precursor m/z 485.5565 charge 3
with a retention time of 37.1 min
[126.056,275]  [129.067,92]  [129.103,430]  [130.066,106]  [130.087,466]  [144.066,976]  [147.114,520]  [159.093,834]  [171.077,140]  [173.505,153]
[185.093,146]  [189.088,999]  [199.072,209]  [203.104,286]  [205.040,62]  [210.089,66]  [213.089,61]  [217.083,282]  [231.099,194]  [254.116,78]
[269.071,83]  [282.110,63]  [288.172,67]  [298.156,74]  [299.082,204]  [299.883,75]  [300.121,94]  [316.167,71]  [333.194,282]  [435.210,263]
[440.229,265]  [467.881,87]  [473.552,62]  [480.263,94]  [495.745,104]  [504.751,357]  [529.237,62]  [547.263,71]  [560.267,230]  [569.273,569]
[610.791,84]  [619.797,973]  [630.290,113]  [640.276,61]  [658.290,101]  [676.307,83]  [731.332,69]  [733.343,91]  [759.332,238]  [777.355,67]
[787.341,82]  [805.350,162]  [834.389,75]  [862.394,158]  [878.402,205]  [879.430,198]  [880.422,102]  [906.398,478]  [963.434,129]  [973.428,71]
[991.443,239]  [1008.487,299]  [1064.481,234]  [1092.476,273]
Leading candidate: DTTEENREFWK
Est. probability: 0.99
Competing matches: none in contention
Mods: none
Calculated monoisotopic mass: 1453.6474 Da
Error: +0.2 ppm
Intensity explained: 56%
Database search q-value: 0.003
Source protein: Uncharacterized protein (MEDL_48358, A0A8S3TQ41)
Location: 301-311
Species: Mytilus edulis
Neutral mass: 1453.648 Da
Order taken from the database: D1-T2, N6-E8
Identified fragments:
- 147.114: y1+
- 333.194: y2+
- 480.263: y3+
- 440.229: y6++
- 1008.487: y7+
- 504.751: y7++
- 569.273: y8++
- 619.797: y9++
- 217.083: b2+
- 129.103: y1-H2O+
- 130.087: y1-NH3+
- 316.167: y2-NH3+
- 495.745: y7-H2O++
- 560.267: y8-H2O++
- 610.791: y9-H2O++
- 199.072: b2-H2O+
- 300.121: b3-H2O+
- 189.088: a2+
- 185.093: int TT-H2O
- 203.104: int TT
- 213.089: int TE-H2O
- 231.099: int TE
- 529.237: int EENR
- 547.263: int NREF
- 159.093: immonium W

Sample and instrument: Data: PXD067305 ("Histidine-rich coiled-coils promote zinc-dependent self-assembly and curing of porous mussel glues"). Sample source (organism): Mytilus edulis. Enzyme used for proteolysis: trypsin. Spectrometer: Orbitrap Fusion.